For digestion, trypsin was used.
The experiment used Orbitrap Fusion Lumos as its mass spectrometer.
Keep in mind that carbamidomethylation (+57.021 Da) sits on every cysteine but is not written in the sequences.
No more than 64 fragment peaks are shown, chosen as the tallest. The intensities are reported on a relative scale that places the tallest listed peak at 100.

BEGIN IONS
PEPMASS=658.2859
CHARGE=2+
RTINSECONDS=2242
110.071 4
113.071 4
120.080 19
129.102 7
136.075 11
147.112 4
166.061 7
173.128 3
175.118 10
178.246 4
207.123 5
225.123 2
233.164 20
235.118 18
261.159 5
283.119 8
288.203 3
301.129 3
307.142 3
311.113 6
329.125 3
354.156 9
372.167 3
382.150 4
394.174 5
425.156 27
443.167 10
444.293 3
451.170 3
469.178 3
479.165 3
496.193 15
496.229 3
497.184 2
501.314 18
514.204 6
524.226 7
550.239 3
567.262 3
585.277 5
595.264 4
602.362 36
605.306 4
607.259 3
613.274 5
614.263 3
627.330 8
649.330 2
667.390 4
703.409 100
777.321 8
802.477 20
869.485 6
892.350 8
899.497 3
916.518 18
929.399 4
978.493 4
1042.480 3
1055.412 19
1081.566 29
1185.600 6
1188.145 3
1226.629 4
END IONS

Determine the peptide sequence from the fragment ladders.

The precursor m/z of 658.2859 at charge 2+ translates to a neutral mass of 1314.557 Da.

We read the y series from the C-terminus, starting from water plus a proton (19.018):
y1 147.112: +128.094 = K
y2 307.142: +160.030 = C(+57.02)
y3 394.174: +87.032 = S
y5 614.263: +220.089 = possibly G + Y (order not shown)
y6 777.321: +163.058 = Y
y7 892.350: +115.029 = D
y8 1055.412: +163.062 = Y
Subtract the last y ion from the whole peptide (MH+): 260.15 = possibly F + L/I (order not shown)

These singly charged ions give only part of the sequence: {260.15}YDY{220.089}SCK.

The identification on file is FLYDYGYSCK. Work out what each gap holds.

FL accounts for the 260.15 gap (calc. 260.152).
GY accounts for the 220.089 gap (calc. 220.085).
The whole peptide comes to 1314.559 Da, against 1314.557 measured.

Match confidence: 99%
Peak annotations: 120.08 -> imm F; 129.10 -> y1-18; 136.08 -> imm Y; 147.11 -> y1; 233.16 -> a2; 261.16 -> b2; 307.14 -> y2; 394.17 -> y3; 614.26 -> y5; 777.32 -> y6; 892.35 -> y7; 1055.41 -> y8